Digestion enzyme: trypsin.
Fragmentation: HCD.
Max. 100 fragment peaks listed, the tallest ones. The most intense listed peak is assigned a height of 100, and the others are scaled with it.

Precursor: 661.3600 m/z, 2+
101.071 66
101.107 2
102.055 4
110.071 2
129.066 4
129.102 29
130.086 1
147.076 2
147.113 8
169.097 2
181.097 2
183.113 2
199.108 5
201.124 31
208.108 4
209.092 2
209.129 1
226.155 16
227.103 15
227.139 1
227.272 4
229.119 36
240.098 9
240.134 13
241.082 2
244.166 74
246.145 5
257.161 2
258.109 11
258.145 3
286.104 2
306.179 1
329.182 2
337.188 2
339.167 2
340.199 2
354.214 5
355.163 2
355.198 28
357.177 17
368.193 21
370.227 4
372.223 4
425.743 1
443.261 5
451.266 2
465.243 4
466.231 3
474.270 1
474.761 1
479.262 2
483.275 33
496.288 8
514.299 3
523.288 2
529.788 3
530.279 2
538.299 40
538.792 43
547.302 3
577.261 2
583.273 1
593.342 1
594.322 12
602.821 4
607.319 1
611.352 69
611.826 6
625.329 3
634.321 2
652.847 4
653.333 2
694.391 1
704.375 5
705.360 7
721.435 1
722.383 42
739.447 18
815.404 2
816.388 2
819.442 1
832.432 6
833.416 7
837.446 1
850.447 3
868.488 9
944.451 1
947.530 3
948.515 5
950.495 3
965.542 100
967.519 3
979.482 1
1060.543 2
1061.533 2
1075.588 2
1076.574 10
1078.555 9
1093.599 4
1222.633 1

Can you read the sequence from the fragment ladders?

The uncharged mass of the precursor at m/z 661.3600 (2+) is 1320.705 Da.

Starting from water plus a proton (19.018), the y series reads from the C-terminus:
y1 147.113: +128.095 = K
y2 244.166: +97.053 = P
y3 372.223: +128.057 = Q
y4 443.261: +71.038 = A
y5 514.299: +71.038 = A
y6 611.352: +97.053 = P
y7 739.447: +128.095 = K
y8 868.488: +129.041 = E
y9 965.542: +97.054 = P
y10 1093.599: +128.057 = Q
y11 1222.633: +129.034 = E
From the last y ion to the whole peptide (MH+): 99.08 = V

From a start of one proton (1.007), the b ions read from the N-terminal end:
b2 229.119: +228.112 = a gap that could be D + L/I, or E + V, or M + P
b3 357.177: +128.058 = Q
b5 583.273: +226.096 = a gap that could be E + P
b 950.495: +367.222 = an unassigned stretch
b 1078.555: +128.060 = Q
From the final b ion to the whole peptide (MH+ minus water): 225.15 = a gap that could be K + P

The peptide in the match is VEQPEKPAAQPK, at 1320.704 Da by calculation.

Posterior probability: 99%
Fragment annotation: {"Q immonium": 101.071, "K immonium": 101.107, "E immonium": 102.055, "y(1)-18": 129.102, "y(1)-17": 130.086, "y(1)": 147.113, "internal PA": 169.097, "internal PE-28": 199.108, "a(2)": 201.124, "internal PE-18": 209.092, "y(2)-18": 226.155, "internal PE": 227.103, "y(2)-17": 227.139, "b(2)": 229.119, "internal EQ-18": 240.098, "internal PAA": 240.134, "y(2)": 244.166, "internal EQ": 258.109, "internal EK": 258.145, "y(6)^2": 306.179, "a(3)": 329.182, "b(3)-18": 339.167, "y(3)-18": 354.214, "internal EQP": 355.163, "y(3)-17": 355.198, "b(3)": 357.177, "internal PAAQ": 368.193, "y(7)^2": 370.227, "y(3)": 372.223, "y(8)-18^2": 425.743, "y(4)": 443.261, "internal PAAQP": 465.243, "y(9)-18^2": 474.270, "y(9)-17^2": 474.761, "y(9)^2": 483.275, "y(5)": 514.299, "internal PEKPA": 523.288, "y(10)-18^2": 538.299, "y(10)-17^2": 538.792, "y(10)^2": 547.302, "b(5)": 583.273, "y(6)-17": 594.322, "y(11)-18^2": 602.821, "y(6)": 611.352, "y(11)^2": 611.826, "precursor-17^2": 652.847, "y(7)": 739.447, "y(8)": 868.488, "y(9)-18": 947.530, "y(9)-17": 948.515, "b(9)": 950.495, "y(9)": 965.542, "b(10)-18": 1060.543, "b(10)-17": 1061.533, "y(10)-18": 1075.588, "y(10)-17": 1076.574, "b(10)": 1078.555, "y(10)": 1093.599, "y(11)": 1222.633}